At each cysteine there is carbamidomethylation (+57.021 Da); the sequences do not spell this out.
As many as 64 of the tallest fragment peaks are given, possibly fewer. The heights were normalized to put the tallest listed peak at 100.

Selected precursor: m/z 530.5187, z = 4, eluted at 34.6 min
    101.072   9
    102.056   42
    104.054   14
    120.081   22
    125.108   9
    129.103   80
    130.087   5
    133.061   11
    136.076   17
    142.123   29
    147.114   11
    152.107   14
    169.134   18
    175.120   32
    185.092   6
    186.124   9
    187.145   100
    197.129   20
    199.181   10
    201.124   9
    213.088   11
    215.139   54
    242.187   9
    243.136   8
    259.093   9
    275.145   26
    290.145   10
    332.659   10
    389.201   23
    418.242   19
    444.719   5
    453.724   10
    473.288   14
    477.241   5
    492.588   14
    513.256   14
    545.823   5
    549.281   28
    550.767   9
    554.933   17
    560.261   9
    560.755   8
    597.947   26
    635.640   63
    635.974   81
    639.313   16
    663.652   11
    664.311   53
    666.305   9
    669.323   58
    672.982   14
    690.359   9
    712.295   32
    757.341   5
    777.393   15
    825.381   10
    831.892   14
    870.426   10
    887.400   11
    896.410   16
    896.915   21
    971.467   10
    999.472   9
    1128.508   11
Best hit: LTLENRDLEEELDMKDR
Confidence in the match: 0.99
Other contenders: none
Theoretical neutral mass: 2118.0263 Da; Precursor mass error: +9.1 ppm; Intensity explained: 62%; Bonds covered: 12 of 16; Taxon: Homo sapiens; Residues the ladder does not order: N5-D7, L8-E10
Fragment ions:
Imm-E 102.056
Imm-M 104.054
y(1) 175.120
a(2) 187.145
b(2)-H2O 197.129
b(2) 215.139
LE internal 243.136
EE internal 259.093
y(4)(2+) 275.145
y(2) 290.145
y(5)(2+) 332.659
y(6)(2+) 389.201
y(3) 418.242
y(7)-H2O(2+) 444.719
y(7)(2+) 453.724
y(4) 549.281
y(13)(3+) 554.933
y(14)(3+) 597.947
y(15)(3+) 635.640
y(15)(3+)+i 635.974
y(10)(2+) 639.313
y(5) 664.311
y(16)(3+) 669.323
y(6) 777.393
y(13)(2+) 831.892
y(14)-H2O(2+) 887.400
y(14)(2+) 896.410
y(14)(2+)+i 896.915

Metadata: Organism(s): Homo sapiens. Experimental condition: strain: HUVEC; material: endothelial cell lysate immunoprecipitate; treatment: untreated; time: 0 min; extract: control IP (mouse IgG); method: nanoLC-MS/MS Q Exactive, label-free DDA. Digestion of the proteins employed trypsin. Which fragmentation method? HCD.